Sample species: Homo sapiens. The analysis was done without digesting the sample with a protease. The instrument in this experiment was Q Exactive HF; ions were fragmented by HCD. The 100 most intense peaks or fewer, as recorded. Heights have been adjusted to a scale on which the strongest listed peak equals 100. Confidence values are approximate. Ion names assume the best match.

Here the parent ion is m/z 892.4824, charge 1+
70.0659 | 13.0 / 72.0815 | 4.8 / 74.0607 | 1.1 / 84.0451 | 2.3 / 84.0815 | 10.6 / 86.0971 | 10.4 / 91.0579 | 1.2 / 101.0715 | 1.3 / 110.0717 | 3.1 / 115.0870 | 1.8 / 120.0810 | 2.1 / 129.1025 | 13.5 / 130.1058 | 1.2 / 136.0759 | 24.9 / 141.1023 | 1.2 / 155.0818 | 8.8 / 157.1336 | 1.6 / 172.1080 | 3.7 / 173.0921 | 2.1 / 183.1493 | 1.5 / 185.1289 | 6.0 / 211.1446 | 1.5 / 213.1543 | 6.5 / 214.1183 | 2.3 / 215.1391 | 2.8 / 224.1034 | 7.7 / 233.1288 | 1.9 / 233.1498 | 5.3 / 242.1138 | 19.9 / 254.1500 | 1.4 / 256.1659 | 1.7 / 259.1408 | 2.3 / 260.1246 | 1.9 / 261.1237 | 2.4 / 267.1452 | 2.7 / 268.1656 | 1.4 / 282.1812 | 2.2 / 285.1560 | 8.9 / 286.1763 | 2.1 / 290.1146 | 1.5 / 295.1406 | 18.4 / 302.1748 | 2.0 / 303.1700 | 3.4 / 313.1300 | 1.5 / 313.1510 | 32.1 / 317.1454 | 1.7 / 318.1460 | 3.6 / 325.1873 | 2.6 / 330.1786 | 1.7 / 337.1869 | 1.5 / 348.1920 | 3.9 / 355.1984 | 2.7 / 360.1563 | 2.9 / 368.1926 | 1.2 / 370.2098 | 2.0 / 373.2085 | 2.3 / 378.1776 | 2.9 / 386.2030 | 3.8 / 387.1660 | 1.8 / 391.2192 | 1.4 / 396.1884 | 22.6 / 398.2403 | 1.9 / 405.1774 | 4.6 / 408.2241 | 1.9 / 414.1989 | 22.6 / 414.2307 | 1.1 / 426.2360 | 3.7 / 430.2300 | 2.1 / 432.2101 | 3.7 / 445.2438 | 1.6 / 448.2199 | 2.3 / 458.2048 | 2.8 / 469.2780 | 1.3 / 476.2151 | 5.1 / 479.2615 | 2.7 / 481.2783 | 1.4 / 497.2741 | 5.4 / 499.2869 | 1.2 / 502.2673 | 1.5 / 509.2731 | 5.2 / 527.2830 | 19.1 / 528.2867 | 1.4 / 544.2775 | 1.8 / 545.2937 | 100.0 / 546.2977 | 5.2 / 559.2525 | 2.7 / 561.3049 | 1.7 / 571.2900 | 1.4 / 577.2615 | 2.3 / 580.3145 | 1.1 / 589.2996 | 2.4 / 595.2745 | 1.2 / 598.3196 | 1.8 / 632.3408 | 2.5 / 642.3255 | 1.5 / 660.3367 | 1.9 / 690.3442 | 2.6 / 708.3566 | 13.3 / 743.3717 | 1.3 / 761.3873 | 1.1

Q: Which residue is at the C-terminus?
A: L/I = leucine or isoleucine.

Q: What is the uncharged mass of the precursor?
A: It is 891.475 Da, since (m/z − 1.00728) × 1 gives that value.

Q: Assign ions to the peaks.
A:
70.07	imm(P)
74.06	imm(T)
86.10	imm(L/I)
136.08	imm(Y)
155.08	internal PG
157.13	a2
173.09	internal AT
185.13	b2
215.14	y2-H2O
224.10	internal PGS-H2O
233.13	internal YP-CO
233.15	y2
242.11	internal PGS
260.12	internal SAT
261.12	internal YP
286.18	y3-H2O
313.15	internal PGSA
317.15	internal GSAT
318.15	internal YPG
348.19	b3
373.21	y4-H2O
391.22	y4
405.18	internal YPGS
414.20	internal PGSAT
430.23	y5-H2O
445.24	b4
502.27	b5
527.28	y6-H2O
528.29	y6-H2O M+1
545.29	y6
546.30	y6 M+1
561.30	a6
571.29	b6-H2O
589.30	b6
632.34	a7
642.33	b7-H2O
660.34	b7
690.34	y7-H2O
708.36	y7
743.37	b8-H2O
761.39	b8

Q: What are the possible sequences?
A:
  LAYPGSATI (confidence 0.99)